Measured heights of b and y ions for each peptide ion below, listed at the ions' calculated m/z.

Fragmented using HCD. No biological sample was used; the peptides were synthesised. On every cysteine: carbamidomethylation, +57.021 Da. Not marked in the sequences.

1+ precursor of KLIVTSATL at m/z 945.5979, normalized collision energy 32
233.150 / 11 [y2]
242.186 / 15 [b2]
355.270 / 54 [b3]
391.219 / 5 [y4]
454.339 / 100 [b4]
492.266 / 4 [y5]
555.386 / 50 [b5]
591.335 / 12 [y6]
642.419 / 37 [b6]
713.456 / 94 [b7]
814.503 / 51 [b8]

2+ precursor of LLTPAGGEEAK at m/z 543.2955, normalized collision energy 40
147.113 / 36 [y1]
218.150 / 32 [y2]
227.175 / 100 [b2]
328.223 / 16 [b3]
347.193 / 13 [y3]
379.688 / 66 [y8++]
430.211 / 8 [y9++]
476.235 / 6 [y4]
533.257 / 11 [y5]
590.278 / 54 [y6]
661.315 / 56 [y7]
758.368 / 75 [y8]
859.416 / 22 [y9]
972.500 / 3 [y10]

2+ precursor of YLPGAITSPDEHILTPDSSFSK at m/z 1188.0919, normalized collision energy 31
147.113 / 4 [y1]
234.145 / 12 [y2]
277.155 / 12 [b2]
374.207 / 1 [b3]
381.213 / 13 [y3]
431.229 / 2 [b4]
468.245 / 9 [y4]
502.266 / 19 [b5]
555.277 / 30 [y5]
615.350 / 8 [b6]
670.304 / 5 [y6]
680.841 / 1 [y12++]
716.398 / 4 [b7]
767.357 / 90 [y7]
786.881 / 8 [y14++]
803.430 / 4 [b8]
830.397 / 7 [y15++]
868.405 / 47 [y8]
880.921 / 9 [y16++]
937.463 / 8 [y17++]
972.981 / 2 [y18++]
981.489 / 34 [y9]
1001.492 / 3 [y19++]
1015.509 / 1 [b10]
1050.018 / 100 [y20++]
1094.573 / 12 [y10]
1106.560 / 4 [y21++]
1144.552 / 1 [b11]
1231.632 / 23 [y11]
1281.611 / 5 [b12]
1360.674 / 9 [y12]
1394.695 / 5 [b13]
1475.701 / 3 [y13]
1507.779 / 6 [b14]
1572.754 / 31 [y14]
1608.827 / 4 [b15]
1659.786 / 14 [y15]
1760.834 / 17 [y16]
1873.918 / 4 [y17]

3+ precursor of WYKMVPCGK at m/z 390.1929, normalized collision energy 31
147.113 / 14 [y1]
204.134 / 11 [y2]
231.112 / 20 [y4++]
280.647 / 1 [y5++]
350.150 / 4 [b2]
364.165 / 37 [y3]
410.214 / 2 [y7++]
461.218 / 100 [y4]
478.245 / 3 [b3]
491.746 / 1 [y8++]
560.286 / 8 [y5]
609.285 / 10 [b4]
691.327 / 8 [y6]
819.422 / 1 [y7]

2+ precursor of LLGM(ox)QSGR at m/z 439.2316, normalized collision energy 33
175.119 / 16 [y1]
227.175 / 19 [b2]
232.140 / 5 [y2]
297.637 / 7 [y5++]
319.172 / 9 [y3]
326.148 / 8 [y6++]
382.690 / 11 [y7++]
447.231 / 18 [y4]
651.288 / 100 [y6]
764.372 / 27 [y7]

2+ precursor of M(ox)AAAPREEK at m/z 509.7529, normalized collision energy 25
147.113 / 28 [y1]
219.080 / 33 [b2]
276.155 / 26 [y2]
290.117 / 18 [b3]
658.352 / 70 [y5]
729.389 / 100 [y6]
743.350 / 27 [b7]
800.426 / 87 [y7]

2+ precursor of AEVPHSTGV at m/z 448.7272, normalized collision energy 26
118.086 / 5 [y1]
175.108 / 7 [y2]
201.087 / 96 [b2]
276.155 / 1 [y3]
299.153 / 1 [y6++]
300.155 / 11 [b3]
348.687 / 11 [y7++]
361.677 / 1 [b7++]
363.187 / 1 [y4]
390.188 / 1 [b8++]
397.208 / 1 [b4]
413.209 / 2 [y8++]
500.246 / 18 [y5]
534.267 / 1 [b5]
597.299 / 100 [y6]
621.299 / 1 [b6]
696.367 / 72 [y7]
722.347 / 3 [b7]
779.368 / 6 [b8]
825.410 / 6 [y8]

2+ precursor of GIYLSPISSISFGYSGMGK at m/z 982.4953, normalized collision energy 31
147.113 / 3 [y1]
171.113 / 9 [b2]
204.134 / 14 [y2]
334.176 / 100 [b3]
335.175 / 25 [y3]
392.196 / 15 [y4]
447.260 / 16 [b4]
479.228 / 21 [y5]
534.292 / 21 [b5]
631.345 / 3 [b6]
642.292 / 9 [y6]
699.313 / 33 [y7]
715.853 / 14 [y14++]
744.429 / 2 [b7]
759.369 / 5 [y15++]
815.911 / 1 [y16++]
831.461 / 1 [b8]
846.381 / 21 [y8]
933.413 / 49 [y9]
1046.498 / 12 [y10]
1133.530 / 19 [y11]
1220.562 / 39 [y12]
1333.646 / 7 [y13]
1430.698 / 68 [y14]
1517.730 / 23 [y15]
1630.815 / 2 [y16]

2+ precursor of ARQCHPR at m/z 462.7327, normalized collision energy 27
175.119 / 33 [y1]
228.146 / 9 [b2]
272.172 / 61 [y2]
327.150 / 4 [b5++]
349.164 / 8 [y5++]
409.231 / 16 [y3]
569.261 / 17 [y4]
653.294 / 100 [b5]
697.320 / 71 [y5]
750.346 / 17 [b6]

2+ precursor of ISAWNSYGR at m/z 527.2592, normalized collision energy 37
175.119 / 14 [y1]
201.123 / 19 [b2]
232.140 / 7 [y2]
272.160 / 1 [b3]
391.683 / 1 [y6++]
395.204 / 12 [y3]
482.236 / 28 [y4]
596.279 / 77 [y5]
782.358 / 59 [y6]
853.395 / 68 [y7]
940.427 / 100 [y8]

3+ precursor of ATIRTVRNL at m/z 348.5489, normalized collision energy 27
132.102 / 5 [y1]
173.092 / 5 [b2]
379.735 / 26 [y6++]
402.246 / 3 [y3]
436.277 / 68 [y7++]
456.772 / 3 [b8++]
486.801 / 100 [y8++]
501.314 / 1 [y4]
602.362 / 5 [y5]

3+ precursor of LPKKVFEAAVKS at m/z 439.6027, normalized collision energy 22
106.050 / 7 [y1]
211.144 / 6 [b2]
234.145 / 5 [y2]
238.147 / 1 [y5++]
283.705 / 1 [b5++]
333.213 / 2 [y3]
339.239 / 1 [b3]
357.239 / 3 [b6++]
376.203 / 2 [y7++]
404.250 / 5 [y4]
421.760 / 8 [b7++]
457.279 / 6 [b8++]
467.334 / 1 [b4]
475.287 / 12 [y5]
489.785 / 3 [y9++]
492.797 / 12 [b9++]
542.332 / 46 [b10++]
553.832 / 25 [y10++]
566.402 / 2 [b5]
602.358 / 100 [y11++]
604.330 / 6 [y6]
606.379 / 9 [b11++]
713.471 / 1 [b6]
751.398 / 3 [y7]
842.513 / 1 [b7]
850.467 / 2 [y8]
978.562 / 3 [y9]
984.588 / 3 [b9]
1083.656 / 5 [b10]

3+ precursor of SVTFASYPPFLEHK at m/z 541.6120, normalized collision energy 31
147.113 / 9 [y1]
187.108 / 39 [b2]
284.172 / 11 [y2]
385.713 / 5 [y6++]
413.214 / 4 [y3]
434.240 / 69 [y7++]
515.771 / 8 [y8++]
526.298 / 7 [y4]
559.287 / 3 [y9++]
593.293 / 2 [b6]
594.806 / 10 [y10++]
668.340 / 3 [y11++]
673.367 / 7 [y5]
718.864 / 3 [y12++]
770.420 / 42 [y6]
867.472 / 100 [y7]
1030.536 / 8 [y8]
1117.568 / 11 [y9]
1188.605 / 13 [y10]